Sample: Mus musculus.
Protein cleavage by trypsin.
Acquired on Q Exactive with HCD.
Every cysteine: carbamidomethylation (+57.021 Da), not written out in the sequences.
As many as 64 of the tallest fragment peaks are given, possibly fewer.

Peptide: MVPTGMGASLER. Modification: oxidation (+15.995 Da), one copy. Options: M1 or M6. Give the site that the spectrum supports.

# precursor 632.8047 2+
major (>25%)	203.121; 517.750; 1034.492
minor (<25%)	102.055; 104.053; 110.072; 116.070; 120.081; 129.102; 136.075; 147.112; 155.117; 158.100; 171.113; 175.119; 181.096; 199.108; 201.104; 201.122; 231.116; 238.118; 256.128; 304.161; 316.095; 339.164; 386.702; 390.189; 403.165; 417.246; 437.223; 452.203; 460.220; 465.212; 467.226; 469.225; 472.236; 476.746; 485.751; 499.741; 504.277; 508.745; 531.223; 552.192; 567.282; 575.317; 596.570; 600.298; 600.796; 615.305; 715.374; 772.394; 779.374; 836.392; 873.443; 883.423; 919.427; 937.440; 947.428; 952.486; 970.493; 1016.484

A modification at M6 accounts for y10(2+) at 517.750, y8 at 836.392 and y10 at 1034.492, whereas one at M1 does not. The site is M6, that is, MVPTGM[Oxidation]GASLER.

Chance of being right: 99%
Annotated peaks:
- 102.055: imm. E
- 104.053: imm. M
- 171.113: internal PT-CO
- 175.119: y1
- 181.096: internal PT-H2O
- 199.108: internal PT
- 201.122: internal SL
- 203.121: a2
- 231.116: b2
- 238.118: internal PTG-H2O
- 256.128: internal PTG
- 304.161: y2
- 390.189: y7(2+)
- 403.165: internal PTGM[Oxidation]
- 417.246: y3
- 437.223: y9-CH4SO(2+)
- 460.220: y9-H2O(2+)
- 469.225: y9(2+)
- 485.751: y10-CH4SO(2+)
- 504.277: y4
- 508.745: y10-H2O(2+)
- 517.750: y10(2+)
- 531.223: internal PTGM[Oxidation]GA
- 567.282: y11(2+)
- 575.317: y5
- 615.305: y6-NH3
- 715.374: y7-CH4SO
- 772.394: y8-CH4SO
- 779.374: y7
- 836.392: y8
- 873.443: y9-CH4SO
- 919.427: y9-H2O
- 937.440: y9
- 970.493: y10-CH4SO
- 1016.484: y10-H2O
- 1034.492: y10